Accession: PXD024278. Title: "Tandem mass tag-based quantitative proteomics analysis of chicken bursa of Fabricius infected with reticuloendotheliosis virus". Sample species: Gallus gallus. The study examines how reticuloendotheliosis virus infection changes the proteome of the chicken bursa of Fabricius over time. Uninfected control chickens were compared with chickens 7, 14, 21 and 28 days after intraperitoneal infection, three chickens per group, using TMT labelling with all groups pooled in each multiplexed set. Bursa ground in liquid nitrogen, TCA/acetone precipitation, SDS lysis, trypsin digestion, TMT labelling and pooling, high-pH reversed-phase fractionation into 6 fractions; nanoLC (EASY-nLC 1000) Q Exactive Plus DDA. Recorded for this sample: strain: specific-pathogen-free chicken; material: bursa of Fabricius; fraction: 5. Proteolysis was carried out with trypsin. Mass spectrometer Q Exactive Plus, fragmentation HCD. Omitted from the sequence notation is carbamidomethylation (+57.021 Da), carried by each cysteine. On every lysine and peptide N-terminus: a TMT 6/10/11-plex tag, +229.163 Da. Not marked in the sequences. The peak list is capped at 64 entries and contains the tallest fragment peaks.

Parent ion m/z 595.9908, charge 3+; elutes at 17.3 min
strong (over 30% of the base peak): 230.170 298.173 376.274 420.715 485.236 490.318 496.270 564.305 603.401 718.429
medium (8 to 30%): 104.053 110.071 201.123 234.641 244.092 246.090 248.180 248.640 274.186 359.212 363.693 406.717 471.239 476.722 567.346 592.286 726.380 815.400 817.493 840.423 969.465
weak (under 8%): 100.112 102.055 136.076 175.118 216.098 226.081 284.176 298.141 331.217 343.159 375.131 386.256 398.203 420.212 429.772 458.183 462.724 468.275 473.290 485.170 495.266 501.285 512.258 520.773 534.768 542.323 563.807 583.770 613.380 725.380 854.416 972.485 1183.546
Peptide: EHVMNEVDINK - firm, 99%
Bonds covered: 10 of 10
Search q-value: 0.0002
Order not shown by the fragments: none
Peak identities: 496.270 -> b2 | 490.318 -> y2 | 718.429 -> y4 | 420.715 -> b5++ | 485.236 -> b6++ | 230.170 -> whole tag | 298.173 -> b3++ | 376.274 -> y1 | 603.401 -> y3 | 726.380 -> b4 | 248.640 -> b2++ | 359.212 -> b1 | 244.092 -> internal NE | 104.053 -> imm M | 363.693 -> b4++ | 817.493 -> y5 | 592.286 -> b8++ | 840.423 -> b5 | 969.465 -> b6 | 567.346 -> a3 | 246.090 -> internal MN | 110.071 -> imm H | 476.722 -> b6-NH3++ | 468.275 -> a2 | 102.055 -> imm E | 226.081 -> internal NE-H2O | 216.098 -> internal NE-CO | 375.131 -> internal MNE | 473.290 -> y2-NH3 | 534.768 -> b7++ | 583.770 -> b8-NH3++ | 343.159 -> internal NEV | 331.217 -> a1